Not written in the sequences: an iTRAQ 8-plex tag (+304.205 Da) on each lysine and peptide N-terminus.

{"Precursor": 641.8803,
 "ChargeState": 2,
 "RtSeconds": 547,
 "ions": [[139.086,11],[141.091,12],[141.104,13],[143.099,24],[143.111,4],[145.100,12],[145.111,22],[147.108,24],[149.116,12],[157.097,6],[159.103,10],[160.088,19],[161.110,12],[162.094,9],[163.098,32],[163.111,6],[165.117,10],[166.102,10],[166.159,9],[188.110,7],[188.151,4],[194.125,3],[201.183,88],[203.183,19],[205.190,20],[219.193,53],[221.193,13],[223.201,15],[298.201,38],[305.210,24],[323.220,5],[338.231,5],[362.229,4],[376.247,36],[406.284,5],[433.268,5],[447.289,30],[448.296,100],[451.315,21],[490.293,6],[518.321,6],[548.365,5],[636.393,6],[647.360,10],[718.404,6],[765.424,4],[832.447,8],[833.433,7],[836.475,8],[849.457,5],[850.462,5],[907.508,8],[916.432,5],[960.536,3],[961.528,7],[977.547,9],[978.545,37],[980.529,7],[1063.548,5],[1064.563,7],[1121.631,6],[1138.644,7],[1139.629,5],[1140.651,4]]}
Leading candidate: AAAEANK (90%)
Matched intensity: 18%
Residues whose order the peaks leave open: none
What each peak is: cleaved tag = 305.210, b1 = 376.247, b2 = 447.289, y1 = 451.315, b3 = 518.321, y3 = 636.393, b4 = 647.360, b5 = 718.404, y4 = 765.424, b6 = 832.447, y5 = 836.475, y6 = 907.508

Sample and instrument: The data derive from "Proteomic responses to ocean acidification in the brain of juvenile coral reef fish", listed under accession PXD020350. The biological material was derived from Acanthochromis polyacanthus. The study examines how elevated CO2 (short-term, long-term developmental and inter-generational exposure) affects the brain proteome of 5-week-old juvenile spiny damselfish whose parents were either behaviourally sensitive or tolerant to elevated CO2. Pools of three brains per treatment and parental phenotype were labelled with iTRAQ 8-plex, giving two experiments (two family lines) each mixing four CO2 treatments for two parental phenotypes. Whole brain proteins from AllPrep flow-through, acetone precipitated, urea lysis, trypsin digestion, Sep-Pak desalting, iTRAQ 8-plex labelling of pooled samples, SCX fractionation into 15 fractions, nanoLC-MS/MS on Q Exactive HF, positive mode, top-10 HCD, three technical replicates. Digestion protease: trypsin. The mass spectrometer was Q Exactive HF.